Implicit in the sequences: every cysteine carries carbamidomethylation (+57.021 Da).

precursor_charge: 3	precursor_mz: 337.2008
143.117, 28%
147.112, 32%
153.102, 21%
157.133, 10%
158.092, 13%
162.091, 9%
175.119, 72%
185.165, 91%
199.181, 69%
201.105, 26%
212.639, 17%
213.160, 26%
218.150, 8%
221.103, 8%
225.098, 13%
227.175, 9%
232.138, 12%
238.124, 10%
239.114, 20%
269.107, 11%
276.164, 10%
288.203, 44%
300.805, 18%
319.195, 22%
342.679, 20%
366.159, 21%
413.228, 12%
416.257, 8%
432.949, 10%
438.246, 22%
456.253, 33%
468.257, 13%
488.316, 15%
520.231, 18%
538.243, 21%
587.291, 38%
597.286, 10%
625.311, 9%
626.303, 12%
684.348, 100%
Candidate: VLIPMHTAK - 0.99
Precursor error: +1.5 ppm; Explained intensity: 57%; Backbone bonds with an ion: 7 of 8; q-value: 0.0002; Protein: Serine/threonine-protein phosphatase 2A 56 kDa regulatory subunit (Ppp2r5a, D3ZDI7); Residues: 275-283; Order not shown by the fragments: V1-L2
Ion assignments: y1 at 147.11; a2 at 185.17; int. LI-CO at 199.18; b2 at 213.16; y2 at 218.15; int. HT-H2O at 221.10; int. LI at 227.18; int. HT at 239.11; int. MH at 269.11; y3 at 319.20; y6++ at 342.68; int. PMH at 366.16; y4-H2O at 438.25; y4 at 456.25; int. PMHTA at 538.24; y5 at 587.29; y6 at 684.35

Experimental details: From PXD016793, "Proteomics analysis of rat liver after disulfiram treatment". The sample comes from Rattus norvegicus. Recorded for this sample: strain: Sprague-Dawley; material: liver; treatment: none (standard diet alone); dose: 0 mg/kg body weight; medium: standard diet; time: 12 weeks. Peptides were produced with trypsin as the protease. MS2 spectra: HCD, acquired on Q Exactive.